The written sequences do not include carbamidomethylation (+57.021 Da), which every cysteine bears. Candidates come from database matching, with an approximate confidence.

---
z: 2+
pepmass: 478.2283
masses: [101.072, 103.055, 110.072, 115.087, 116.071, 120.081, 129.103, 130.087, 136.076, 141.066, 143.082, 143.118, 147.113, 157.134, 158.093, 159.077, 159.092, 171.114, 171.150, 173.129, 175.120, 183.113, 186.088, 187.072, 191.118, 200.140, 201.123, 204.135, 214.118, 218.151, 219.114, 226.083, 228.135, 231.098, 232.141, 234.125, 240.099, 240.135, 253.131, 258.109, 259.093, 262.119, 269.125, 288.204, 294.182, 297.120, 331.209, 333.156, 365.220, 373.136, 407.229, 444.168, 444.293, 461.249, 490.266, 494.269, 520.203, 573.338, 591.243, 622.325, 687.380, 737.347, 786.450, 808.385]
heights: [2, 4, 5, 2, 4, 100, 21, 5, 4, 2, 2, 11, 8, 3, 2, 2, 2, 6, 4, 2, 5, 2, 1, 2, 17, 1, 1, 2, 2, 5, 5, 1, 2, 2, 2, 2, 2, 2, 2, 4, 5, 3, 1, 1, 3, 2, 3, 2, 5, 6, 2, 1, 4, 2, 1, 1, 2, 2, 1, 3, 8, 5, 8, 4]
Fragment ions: y1 +K at 147.11, y2 +F at 294.18, y5 +AEQ at 622.33, y7 +DA at 808.39, y1-18 at 129.10, y1-17 at 130.09, internal-DAA at 258.11, Q immonium at 101.07, F immonium at 120.08
ID: FDAAEQFK, probability 70%; FADAEQFK, probability 25%

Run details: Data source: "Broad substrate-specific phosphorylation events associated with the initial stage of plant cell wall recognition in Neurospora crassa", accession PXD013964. The sample originates from Neurospora crassa. Conditions of this sample: strain: FGSC 2489; genotype: wild type; medium: Vogel's salts, pre-grown on 2% sucrose; treatment: cellobiose; dose: 0.5%; time: 2 minute. The protein sample was treated with trypsin for digestion. The experiment used Q Exactive as its mass spectrometer.